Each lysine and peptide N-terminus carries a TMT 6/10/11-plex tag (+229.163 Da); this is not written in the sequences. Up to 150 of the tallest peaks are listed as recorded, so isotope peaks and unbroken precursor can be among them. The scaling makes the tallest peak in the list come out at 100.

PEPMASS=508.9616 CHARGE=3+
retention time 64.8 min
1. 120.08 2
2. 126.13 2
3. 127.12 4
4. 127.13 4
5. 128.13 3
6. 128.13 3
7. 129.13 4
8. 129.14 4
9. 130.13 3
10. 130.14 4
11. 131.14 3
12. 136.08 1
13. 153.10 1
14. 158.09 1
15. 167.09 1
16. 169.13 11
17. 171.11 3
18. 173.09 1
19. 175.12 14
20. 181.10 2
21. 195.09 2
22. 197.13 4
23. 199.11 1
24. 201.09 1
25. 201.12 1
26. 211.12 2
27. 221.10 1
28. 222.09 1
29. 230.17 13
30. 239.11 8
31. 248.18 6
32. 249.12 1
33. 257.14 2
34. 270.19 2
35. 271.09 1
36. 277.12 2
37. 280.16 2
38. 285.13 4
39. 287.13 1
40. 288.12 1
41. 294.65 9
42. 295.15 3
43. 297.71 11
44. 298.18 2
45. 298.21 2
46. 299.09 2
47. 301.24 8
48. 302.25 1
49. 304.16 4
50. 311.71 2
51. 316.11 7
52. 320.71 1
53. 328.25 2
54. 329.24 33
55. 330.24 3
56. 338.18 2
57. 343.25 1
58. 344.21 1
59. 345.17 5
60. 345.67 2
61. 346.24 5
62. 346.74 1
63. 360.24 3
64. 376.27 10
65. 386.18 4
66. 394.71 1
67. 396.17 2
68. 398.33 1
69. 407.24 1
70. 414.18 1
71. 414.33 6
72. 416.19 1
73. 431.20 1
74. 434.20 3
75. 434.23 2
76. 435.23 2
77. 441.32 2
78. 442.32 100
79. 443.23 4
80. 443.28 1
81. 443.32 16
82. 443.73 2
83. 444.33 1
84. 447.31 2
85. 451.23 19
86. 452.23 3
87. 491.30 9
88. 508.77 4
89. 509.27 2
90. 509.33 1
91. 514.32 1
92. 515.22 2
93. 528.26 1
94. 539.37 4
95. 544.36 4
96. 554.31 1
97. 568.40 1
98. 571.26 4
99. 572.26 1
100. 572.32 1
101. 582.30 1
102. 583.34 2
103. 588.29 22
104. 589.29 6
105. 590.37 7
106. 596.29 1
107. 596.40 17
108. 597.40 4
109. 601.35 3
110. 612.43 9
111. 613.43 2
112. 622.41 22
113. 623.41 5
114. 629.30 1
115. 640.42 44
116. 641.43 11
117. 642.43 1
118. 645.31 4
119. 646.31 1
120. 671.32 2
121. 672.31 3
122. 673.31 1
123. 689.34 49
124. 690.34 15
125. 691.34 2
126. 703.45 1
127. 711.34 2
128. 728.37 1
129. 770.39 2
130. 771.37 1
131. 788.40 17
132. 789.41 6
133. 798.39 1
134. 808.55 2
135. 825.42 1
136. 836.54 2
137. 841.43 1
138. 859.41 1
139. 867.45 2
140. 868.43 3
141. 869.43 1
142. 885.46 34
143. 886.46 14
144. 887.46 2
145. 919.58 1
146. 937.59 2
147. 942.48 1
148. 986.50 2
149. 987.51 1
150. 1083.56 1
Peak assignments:
Imm-F	120.08
tag reporter	126.13
tag reporter	127.12
tag reporter	127.13
tag reporter	128.13
tag reporter	128.13
tag reporter	129.13
tag reporter	129.14
tag reporter	130.13
tag reporter	130.14
tag reporter	131.14
y1-NH3	158.09
internal-PV-CO	169.13
internal-PT-CO	171.11
y1	175.12
internal-PT-H2O	181.10
internal-PV	197.13
internal-PT	199.11
internal-VT	201.12
internal-TH-CO	211.12
internal-TH-H2O	221.10
intact tag	230.17
internal-TH	239.11
internal-FE-CO	249.12
internal-HF-CO	257.14
internal-FE	277.12
internal-TPV-H2O	280.16
internal-HF	285.13
y2-NH3	287.13
y4++	294.65
y4++ iso1	295.15
internal-TPV	298.18
a1	301.24
a1 iso1	302.25
y2	304.16
b1	329.24
b1 iso1	330.24
internal-VTH	338.18
y5++	345.17
y5++ iso1	345.67
internal-THF	386.18
y6++	394.71
internal-HFE-H2O	396.17
internal-HFE	414.18
a2	414.33
y3-NH3	434.20
y7-H2O++	434.23
internal-PVTH	435.23
b2	442.32
y7++	443.23
b2 iso1	443.32
y7++ iso1	443.73
b2 iso2	444.33
y3	451.23
y3 iso1	452.23
internal-THFE	515.22
b3	539.37
y4-NH3	571.26
y4-NH3 iso1	572.26
internal-PVTHF	582.30
y4	588.29
y4 iso1	589.29
a4	612.43
a4 iso1	613.43
b4-H2O	622.41
b4-H2O iso1	623.41
b4	640.42
b4 iso1	641.43
b4 iso2	642.43
y5-H2O	671.32
y5-NH3	672.31
y5-NH3 iso1	673.31
y5	689.34
y5 iso1	690.34
y5 iso2	691.34
internal-PVTHFE	711.34
y6-H2O	770.39
y6-NH3	771.37
y6	788.40
y6 iso1	789.41
a6	808.55
b6	836.54
y7-H2O	867.45
y7-NH3	868.43
y7-NH3 iso1	869.43
y7	885.46
y7 iso1	886.46
y7 iso2	887.46
b7-H2O	919.58
b7	937.59
y8	986.50
y8 iso1	987.51
y9	1083.56
Matches: {"VLPTPVTHFER": "near certain"}
Chemical formula: C68[13C]4H114N17[15N]O18 | Error: -2.2 ppm | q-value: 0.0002 | Protein match: Uncharacterized protein CG4951 (CG4951, A1A708) | Observed mass: 1523.863 Da | Order not fixed by the main ion series: none

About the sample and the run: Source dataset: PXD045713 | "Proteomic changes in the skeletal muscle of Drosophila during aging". The analysed material came from Drosophila melanogaster. Recorded for this sample: run type: fraction series; strain: w1118; material: thorax (skeletal muscle), male; mixed conditions: age 1 week and 8 weeks; fraction: 2. Digestion protease: trypsin. Measured on Orbitrap Fusion (HCD).